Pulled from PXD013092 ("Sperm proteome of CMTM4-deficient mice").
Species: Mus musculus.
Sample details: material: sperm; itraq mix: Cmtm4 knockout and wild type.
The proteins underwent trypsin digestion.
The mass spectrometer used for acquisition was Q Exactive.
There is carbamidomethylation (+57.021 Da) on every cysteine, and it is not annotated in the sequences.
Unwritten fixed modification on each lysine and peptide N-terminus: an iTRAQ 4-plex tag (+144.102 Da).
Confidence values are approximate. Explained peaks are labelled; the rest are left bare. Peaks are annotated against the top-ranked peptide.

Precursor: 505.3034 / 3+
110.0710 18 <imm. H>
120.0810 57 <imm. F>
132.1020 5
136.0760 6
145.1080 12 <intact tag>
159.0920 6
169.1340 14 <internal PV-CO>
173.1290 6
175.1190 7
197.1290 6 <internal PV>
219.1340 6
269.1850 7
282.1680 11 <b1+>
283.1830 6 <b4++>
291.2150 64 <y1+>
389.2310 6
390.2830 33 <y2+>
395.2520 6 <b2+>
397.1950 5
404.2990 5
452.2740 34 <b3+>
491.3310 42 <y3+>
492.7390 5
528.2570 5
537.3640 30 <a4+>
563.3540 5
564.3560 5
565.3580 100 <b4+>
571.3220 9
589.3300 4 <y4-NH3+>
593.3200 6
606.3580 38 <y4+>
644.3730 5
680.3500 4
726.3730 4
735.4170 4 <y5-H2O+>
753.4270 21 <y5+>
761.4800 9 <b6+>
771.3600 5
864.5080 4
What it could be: {"HLGLPVFN[Deamidated]TVK": 0.99}
Elemental formula: C66[13C]6H116N16[15N]2O17
Mass error: -1.6 ppm
Bond coverage: 9 of 10
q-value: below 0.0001
Source protein: Succinate--CoA ligase [ADP/GDP-forming] subunit alpha, mitochondrial (Suclg1, Q9WUM5)
Position in protein: 95-105
Species: Mus musculus